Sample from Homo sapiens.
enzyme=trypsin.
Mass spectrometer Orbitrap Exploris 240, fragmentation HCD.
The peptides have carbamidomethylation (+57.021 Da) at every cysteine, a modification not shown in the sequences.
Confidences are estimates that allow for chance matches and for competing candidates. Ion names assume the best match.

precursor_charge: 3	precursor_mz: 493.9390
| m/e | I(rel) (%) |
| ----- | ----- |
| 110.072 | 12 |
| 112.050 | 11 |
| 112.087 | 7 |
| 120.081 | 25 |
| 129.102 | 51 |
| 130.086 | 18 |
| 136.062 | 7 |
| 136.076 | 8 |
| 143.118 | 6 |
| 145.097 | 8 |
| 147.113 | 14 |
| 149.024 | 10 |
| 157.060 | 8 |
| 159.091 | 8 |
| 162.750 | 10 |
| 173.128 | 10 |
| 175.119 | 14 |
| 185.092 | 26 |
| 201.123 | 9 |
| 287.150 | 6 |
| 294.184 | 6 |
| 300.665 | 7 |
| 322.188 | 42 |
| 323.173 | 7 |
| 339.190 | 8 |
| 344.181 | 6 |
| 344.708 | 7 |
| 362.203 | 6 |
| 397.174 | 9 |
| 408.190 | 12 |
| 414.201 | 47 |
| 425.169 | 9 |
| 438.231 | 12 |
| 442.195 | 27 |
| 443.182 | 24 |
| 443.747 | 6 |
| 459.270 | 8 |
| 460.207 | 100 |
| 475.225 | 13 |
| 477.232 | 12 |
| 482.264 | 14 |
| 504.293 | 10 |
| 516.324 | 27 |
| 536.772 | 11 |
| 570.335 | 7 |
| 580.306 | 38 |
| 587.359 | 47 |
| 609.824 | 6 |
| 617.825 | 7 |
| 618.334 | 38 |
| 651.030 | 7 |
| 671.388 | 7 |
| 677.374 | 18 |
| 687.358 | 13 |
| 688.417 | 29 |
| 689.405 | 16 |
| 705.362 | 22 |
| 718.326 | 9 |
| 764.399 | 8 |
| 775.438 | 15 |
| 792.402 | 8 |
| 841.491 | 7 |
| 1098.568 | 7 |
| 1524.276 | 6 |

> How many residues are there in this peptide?
A total of 13 residues.

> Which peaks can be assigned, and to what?
112.087 (imm. R-NH3), 120.081 (imm. F), 129.102 (y1-H2O+), 130.086 (y1-NH3+), 147.113 (y1+), 287.150 (b2-NH3+), 294.184 (y5++), 300.665 (b5-H2O++), 344.181 (b6-H2O++), 344.708 (y6++), 504.293 (b4+), 516.324 (y4+), 570.335 (y5-NH3+), 580.306 (y11-NH3++), 587.359 (y5+), 617.825 (b11++), 618.334 (b5+), 671.388 (y6-NH3+), 677.374 (a6+), 687.358 (b6-H2O+), 688.417 (y6+), 705.362 (b6+), 764.399 (a7+), 775.438 (y7+), 792.402 (b7+)

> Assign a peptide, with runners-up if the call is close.
FRISNSSTANRVK
Confidence in the match: very high
Runners-up: none

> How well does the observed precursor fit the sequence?
The m/z should be 493.9391 in theory, so the error is -0.1 ppm.

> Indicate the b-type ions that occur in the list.
b4, b5, b6, b7 and b11.

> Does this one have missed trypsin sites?
2 missed: after R2 and R11.